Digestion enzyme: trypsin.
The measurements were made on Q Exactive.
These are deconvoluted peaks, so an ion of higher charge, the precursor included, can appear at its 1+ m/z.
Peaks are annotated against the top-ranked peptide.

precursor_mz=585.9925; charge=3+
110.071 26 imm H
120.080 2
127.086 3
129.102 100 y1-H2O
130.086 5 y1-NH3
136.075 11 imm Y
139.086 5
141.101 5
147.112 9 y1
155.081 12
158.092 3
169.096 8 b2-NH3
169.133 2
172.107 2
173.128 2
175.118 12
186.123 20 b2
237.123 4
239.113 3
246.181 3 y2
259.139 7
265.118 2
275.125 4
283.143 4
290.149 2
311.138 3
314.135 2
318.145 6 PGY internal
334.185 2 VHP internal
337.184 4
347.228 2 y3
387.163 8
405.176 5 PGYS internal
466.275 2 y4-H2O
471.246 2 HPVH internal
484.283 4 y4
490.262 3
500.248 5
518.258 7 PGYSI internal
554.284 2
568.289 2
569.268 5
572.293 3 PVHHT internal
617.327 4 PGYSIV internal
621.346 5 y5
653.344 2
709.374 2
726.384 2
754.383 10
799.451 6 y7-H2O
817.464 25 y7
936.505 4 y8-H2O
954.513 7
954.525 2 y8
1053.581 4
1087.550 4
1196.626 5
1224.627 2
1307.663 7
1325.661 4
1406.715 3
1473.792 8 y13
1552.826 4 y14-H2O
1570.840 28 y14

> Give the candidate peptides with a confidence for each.
GKPGYSIVHPVHHTVK
Estimated probability: 99%

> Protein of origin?
Mitochondrial 54S ribosomal protein YmL7/YmL5 (DASC09_015920, A0AAV5QI30, Saccharomycopsis crataegensis), residues 19 to 34.

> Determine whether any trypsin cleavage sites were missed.
No.

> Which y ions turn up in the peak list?
y1, y2, y3, y4, y5, y7, y8, y13 and y14.